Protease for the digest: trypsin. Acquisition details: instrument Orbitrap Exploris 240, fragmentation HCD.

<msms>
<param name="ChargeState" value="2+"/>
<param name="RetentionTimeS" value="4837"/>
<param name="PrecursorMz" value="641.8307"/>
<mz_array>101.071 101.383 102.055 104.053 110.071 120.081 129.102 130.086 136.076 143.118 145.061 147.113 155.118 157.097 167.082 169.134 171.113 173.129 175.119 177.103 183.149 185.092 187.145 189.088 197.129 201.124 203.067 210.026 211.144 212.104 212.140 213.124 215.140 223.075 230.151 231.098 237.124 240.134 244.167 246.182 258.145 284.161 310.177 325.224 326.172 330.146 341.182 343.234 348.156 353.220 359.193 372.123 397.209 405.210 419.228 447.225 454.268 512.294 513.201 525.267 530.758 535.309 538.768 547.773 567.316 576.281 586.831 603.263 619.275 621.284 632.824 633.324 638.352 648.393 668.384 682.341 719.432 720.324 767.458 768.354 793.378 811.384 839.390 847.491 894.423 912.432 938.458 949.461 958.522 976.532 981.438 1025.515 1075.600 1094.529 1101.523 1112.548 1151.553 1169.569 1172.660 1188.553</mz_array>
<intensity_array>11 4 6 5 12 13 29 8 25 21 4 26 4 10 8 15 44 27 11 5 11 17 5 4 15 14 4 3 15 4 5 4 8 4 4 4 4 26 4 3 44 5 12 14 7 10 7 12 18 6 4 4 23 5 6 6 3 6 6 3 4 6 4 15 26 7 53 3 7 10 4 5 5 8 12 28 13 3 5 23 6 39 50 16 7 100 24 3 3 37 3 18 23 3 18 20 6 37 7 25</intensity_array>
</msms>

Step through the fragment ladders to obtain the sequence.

The precursor m/z of 641.8307 at charge 2+ translates to a neutral mass of 1281.647 Da.

y-ion series, C-terminus onward, starting at 19.018 (water plus a proton):
y1 147.113: +128.095 = K
y2 310.177: +163.064 = Y
y3 397.209: +87.032 = S
y5 567.316: +170.107 = a gap, perhaps A + V, or G + L/I
y6 682.341: +115.025 = D
y7 811.384: +129.043 = E
y8 912.432: +101.048 = T
y9 1025.515: +113.083 = L/I
y10 1112.548: +87.033 = S
y11 1169.569: +57.021 = G
The whole peptide (MH+) lies 113.09 above the last y ion, matching L/I

For the b series, read from the N-terminus and start from a proton (1.007):
b2 171.113: +170.106 = a gap, perhaps A + V, or G + L/I
b3 258.145: +87.032 = S

Combined: LGSLTED[170.107 Da]SYK. These steps give only the mass of each gap. Any L could be I.

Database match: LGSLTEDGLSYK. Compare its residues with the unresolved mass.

GL accounts for the 170.107 gap (calc. 170.106).
Peptide mass: 1281.645 Da (calculated).

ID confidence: secure, 99%
Annotation:
ion	m/z
y1	147.113
y2	310.177
y3	397.209
y5	567.316
y6	682.341
y7	811.384
y8	912.432
y9	1025.515
y10	1112.548
y11	1169.569
b2	171.113
b3	258.145
y1-H2O	129.102
y1-NH3	130.086
y7-H2O	793.378
y8-H2O	894.423
y10-H2O	1094.529
y10-H2O^2	547.773
y11-H2O	1151.553
y11-H2O^2	576.281
b3-H2O	240.134
b4-H2O	353.220
b5-H2O	454.268
a2	143.118
a3	230.151
precursor-H2O^2	632.824
precursor-NH3^2	633.324
internal-GS	145.061
internal-SL-CO	173.129
internal-LT-CO	187.145
internal-LT-H2O	197.129
internal-SL	201.124
internal-LT	215.140
internal-TE	231.098
internal-GSLT	359.193
Imm-E	102.055
Imm-Y	136.076